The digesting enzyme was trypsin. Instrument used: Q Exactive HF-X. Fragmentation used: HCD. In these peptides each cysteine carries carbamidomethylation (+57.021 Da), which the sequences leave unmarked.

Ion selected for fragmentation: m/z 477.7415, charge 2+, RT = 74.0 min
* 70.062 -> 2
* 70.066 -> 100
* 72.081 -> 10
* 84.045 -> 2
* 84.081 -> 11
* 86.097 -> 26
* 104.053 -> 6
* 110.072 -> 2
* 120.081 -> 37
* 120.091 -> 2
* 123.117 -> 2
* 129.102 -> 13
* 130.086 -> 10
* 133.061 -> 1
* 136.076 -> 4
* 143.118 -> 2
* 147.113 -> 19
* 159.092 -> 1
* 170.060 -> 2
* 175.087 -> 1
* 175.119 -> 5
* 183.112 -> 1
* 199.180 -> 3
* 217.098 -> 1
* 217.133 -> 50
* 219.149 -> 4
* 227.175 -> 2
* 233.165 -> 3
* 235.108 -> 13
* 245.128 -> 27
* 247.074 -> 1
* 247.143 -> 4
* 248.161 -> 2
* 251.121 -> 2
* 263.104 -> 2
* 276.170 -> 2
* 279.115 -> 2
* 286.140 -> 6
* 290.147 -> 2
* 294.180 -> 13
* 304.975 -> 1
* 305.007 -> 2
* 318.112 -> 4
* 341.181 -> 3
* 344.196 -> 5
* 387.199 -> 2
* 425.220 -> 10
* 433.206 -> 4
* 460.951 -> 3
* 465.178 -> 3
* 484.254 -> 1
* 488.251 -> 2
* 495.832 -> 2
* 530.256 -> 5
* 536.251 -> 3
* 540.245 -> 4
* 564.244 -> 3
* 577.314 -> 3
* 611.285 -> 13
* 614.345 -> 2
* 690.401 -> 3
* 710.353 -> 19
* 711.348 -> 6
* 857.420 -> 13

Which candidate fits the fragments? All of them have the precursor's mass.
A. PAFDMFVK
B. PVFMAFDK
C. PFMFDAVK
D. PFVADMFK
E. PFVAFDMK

PFVADMFK (D). b and y ions matched to peaks: 2 for A, 4 for B, 4 for C, 10 for D and 7 for E.

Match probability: 99%
Fragment ions: 70.066 immonium P, 217.133 a2, 120.081 immonium F, 245.128 b2, 710.353 y6, 147.113 y1, 129.102 y1-H2O, 611.285 y5, 294.180 y2, 857.420 y7, 84.081 immonium K-NH3, 130.086 y1-NH3, 425.220 y3, 72.081 immonium V, 286.140 int VAD, 104.053 immonium M, 530.256 b5, 344.196 b3, 318.112 int ADM, 540.245 y4, 433.206 int FVAD, 247.143 int FV, 219.149 int FV-CO, 465.178 int ADMF, 279.115 int MF, 276.170 y2-H2O, 251.121 int MF-CO, 247.074 int DM